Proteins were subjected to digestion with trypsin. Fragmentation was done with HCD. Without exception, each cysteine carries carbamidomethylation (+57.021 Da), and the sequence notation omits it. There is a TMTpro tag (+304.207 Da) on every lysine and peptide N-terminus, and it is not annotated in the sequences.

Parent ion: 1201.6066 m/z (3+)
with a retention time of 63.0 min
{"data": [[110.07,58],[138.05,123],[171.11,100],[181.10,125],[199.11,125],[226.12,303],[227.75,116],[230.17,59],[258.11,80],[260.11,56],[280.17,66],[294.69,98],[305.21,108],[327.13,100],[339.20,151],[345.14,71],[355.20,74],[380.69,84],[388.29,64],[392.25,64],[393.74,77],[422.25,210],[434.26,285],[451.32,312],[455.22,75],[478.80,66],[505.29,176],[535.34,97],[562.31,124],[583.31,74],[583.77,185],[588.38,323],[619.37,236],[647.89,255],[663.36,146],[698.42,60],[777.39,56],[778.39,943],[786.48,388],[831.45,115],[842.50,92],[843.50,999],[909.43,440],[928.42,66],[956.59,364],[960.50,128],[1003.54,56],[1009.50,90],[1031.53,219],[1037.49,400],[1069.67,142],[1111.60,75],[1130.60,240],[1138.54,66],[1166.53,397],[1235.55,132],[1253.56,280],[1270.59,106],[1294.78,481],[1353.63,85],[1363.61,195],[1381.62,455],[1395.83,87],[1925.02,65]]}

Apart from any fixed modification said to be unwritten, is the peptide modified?
Modifications to report: none.

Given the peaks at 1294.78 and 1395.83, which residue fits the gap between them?
Gap of 101.05 observed, consistent with residue mass 101.05 for threonine (T).

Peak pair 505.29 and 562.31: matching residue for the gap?
The distance between the peaks is 57.02, which fits the residue mass of glycine (G), 57.02.

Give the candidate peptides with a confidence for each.
* EAGTDMQESQPTVGLDDETPQLLGPTHK, near certain, 99%

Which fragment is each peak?
110.07,H immonium
171.11,int GL
181.10,int PT-H2O
199.11,int PT
226.12,int QP
258.11,int QE
260.11,int MQ
294.69,y2++
305.21,whole tag
327.13,int QES-H2O
339.20,int PQL
345.14,int QES
355.20,int PTVG
393.74,y4++
422.25,y5++
434.26,b1+
451.32,y1+
478.80,y6++
505.29,b2+
535.34,y7++
562.31,b3+
583.31,int PTVGLD
588.38,y2+
647.89,y9++
663.36,b4+
698.42,y10++
778.39,b5+
786.48,y4+
843.50,y5+
909.43,b6+
956.59,y6+
1003.54,y16-H2O++
1009.50,a7+
1037.49,b7+
1069.67,y7+
1111.60,y18++
1138.54,a8+
1166.53,b8+
1235.55,b9-H2O+
1253.56,b9+
1294.78,y9+
1353.63,a10+
1363.61,b10-H2O+
1381.62,b10+
1395.83,y10+
1925.02,y15+

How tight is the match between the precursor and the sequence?
The error is -2.4 ppm, given a calculated m/z of 1201.6095.

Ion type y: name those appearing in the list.
y1, y2, y4, y5, y6, y7, y9, y10, y15 and y18.